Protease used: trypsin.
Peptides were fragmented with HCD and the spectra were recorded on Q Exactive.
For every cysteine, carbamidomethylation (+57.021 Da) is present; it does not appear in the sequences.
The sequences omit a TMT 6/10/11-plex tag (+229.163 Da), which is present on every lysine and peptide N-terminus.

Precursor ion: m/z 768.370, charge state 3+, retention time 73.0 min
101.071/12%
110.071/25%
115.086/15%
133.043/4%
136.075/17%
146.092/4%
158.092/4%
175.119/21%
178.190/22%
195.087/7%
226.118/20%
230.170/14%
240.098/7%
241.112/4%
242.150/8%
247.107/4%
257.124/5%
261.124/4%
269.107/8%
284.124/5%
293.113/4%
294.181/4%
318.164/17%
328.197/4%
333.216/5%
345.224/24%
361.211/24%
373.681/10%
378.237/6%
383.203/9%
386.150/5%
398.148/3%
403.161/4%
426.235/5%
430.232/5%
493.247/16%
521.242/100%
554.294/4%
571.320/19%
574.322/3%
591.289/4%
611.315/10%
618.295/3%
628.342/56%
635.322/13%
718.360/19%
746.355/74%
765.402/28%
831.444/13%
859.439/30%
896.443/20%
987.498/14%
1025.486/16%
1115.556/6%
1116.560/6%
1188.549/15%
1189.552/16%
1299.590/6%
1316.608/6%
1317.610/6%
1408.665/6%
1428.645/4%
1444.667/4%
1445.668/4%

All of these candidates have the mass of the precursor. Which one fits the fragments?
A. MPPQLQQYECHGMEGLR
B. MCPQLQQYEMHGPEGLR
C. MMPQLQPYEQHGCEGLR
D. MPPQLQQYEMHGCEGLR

Answer: B (MCPQLQQYEMHGPEGLR). Matched b and y fragment ions: 3 for A, 18 for B, 3 for C and 3 for D.

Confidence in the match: 0.99
Ions assigned:
| m/z | ion |
|---|---|
| 521.24 | b2 |
| 746.36 | b4 |
| 628.34 | y6 |
| 859.44 | b5 |
| 765.40 | y7 |
| 110.07 | Imm-H |
| 345.22 | y3 |
| 361.21 | b1 |
| 175.12 | y1 |
| 226.12 | int(PQ) |
| 896.44 | y8 |
| 718.36 | a4 |
| 571.32 | y5 |
| 136.08 | Imm-Y |
| 493.25 | a2 |
| 1189.55 | y10 iso1 |
| 1025.49 | y9 |
| 1188.55 | y10 |
| 230.17 | whole tag |
| 987.50 | b6 |
| 831.44 | a5 |
| 101.07 | Imm-Q |
| 611.32 | y6-NH3 |
| 383.20 | y7^2 |
| 269.11 | int(MH) |
| 242.15 | int(QL) |
| 195.09 | int(HG) |
| 1317.61 | y11 iso1 |
| 1316.61 | y11 |
| 1299.59 | y11-NH3 |
| 1116.56 | b7 iso1 |
| 1115.56 | b7 |
| 333.22 | a1 |
| 257.12 | int(QQ) |
| 386.15 | int(CPQ) |
| 284.12 | int(GPE) |
| 1445.67 | y12 iso1 |
| 158.09 | y1-NH3 |
| 241.11 | int(MH-CO) |
| 1444.67 | y12 |
| 293.11 | int(YE) |
| 328.20 | y3-NH3 |
| 133.04 | Imm-C(cam) |
| 554.29 | y5-NH3 |
| 618.30 | b3 |
| 398.15 | int(EMH) |